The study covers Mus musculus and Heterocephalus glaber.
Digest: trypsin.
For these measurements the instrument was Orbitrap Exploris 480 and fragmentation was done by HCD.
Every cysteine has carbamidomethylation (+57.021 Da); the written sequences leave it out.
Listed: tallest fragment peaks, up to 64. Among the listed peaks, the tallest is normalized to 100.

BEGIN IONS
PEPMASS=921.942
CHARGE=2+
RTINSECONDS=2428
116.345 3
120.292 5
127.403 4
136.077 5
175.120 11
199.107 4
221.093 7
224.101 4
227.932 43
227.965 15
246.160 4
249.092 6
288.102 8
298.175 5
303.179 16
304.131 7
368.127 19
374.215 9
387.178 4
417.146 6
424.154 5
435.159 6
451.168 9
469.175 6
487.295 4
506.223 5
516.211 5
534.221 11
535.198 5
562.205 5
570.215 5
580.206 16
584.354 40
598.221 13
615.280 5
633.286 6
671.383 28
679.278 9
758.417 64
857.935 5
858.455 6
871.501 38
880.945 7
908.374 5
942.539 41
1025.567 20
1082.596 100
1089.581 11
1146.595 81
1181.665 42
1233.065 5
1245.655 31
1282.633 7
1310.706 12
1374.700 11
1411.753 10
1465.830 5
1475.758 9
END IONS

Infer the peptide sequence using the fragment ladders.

The neutral mass calculated from the precursor m/z 921.942 and charge 2+ is 1841.869 Da.

y ions read from the C-terminal end; the starting point is water plus a proton (19.018):
y1 175.120: +156.102 = R
y2 246.160: +71.040 = A
y3 303.179: +57.019 = G
y4 374.215: +71.036 = A
y5 487.295: +113.080 = L/I
y6 584.354: +97.059 = P
y7 671.383: +87.029 = S
y8 758.417: +87.034 = S
y9 871.501: +113.084 = L/I
y10 942.539: +71.038 = A
y11 1089.581: +147.042 = M(+15.99)
y12 1146.595: +57.014 = G
y13 1245.655: +99.060 = V
y14 1374.700: +129.045 = E
y15 1475.758: +101.058 = T
Step from the last y ion to MH+: 367.12 = unidentified residues

The b ladder begins at 1.007 (a proton) and is read from the N-terminus:
b2 221.093: +220.086 = a gap that could be G + Y
b3 368.127: +147.034 = M(+15.99)
b4 469.175: +101.048 = T
b5 598.221: +129.046 = E

These singly charged ions give only part of the sequence: [gap 220.086]M(+15.99)TEVGM(+15.99)ALSSPLAGAR. Each L may be isoleucine.

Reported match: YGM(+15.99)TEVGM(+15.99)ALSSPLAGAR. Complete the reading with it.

YG weighs 220.085, for the gap of 220.086.
The peptide's calculated mass is 1841.865 Da.

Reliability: 0.99
Annotation: 136.077 = imm. Y, 175.120 = y1, 221.093 = b2, 246.160 = y2, 249.092 = int. M(+15.99)T, 298.175 = int. SPL, 303.179 = y3, 304.131 = b3-64, 368.127 = b3, 374.215 = y4, 435.159 = int. GM(+15.99)TE, 451.168 = b4-18, 469.175 = b4, 487.295 = y5, 534.221 = b5-64, 580.206 = b5-18, 584.354 = y6, 598.221 = b5, 633.286 = b6-64, 671.383 = y7, 679.278 = b6-18, 758.417 = y8, 871.501 = y9, 942.539 = y10, 1082.596 = y12-64, 1089.581 = y11, 1146.595 = y12, 1181.665 = y13-64, 1245.655 = y13, 1310.706 = y14-64, 1374.700 = y14, 1411.753 = y15-64, 1475.758 = y15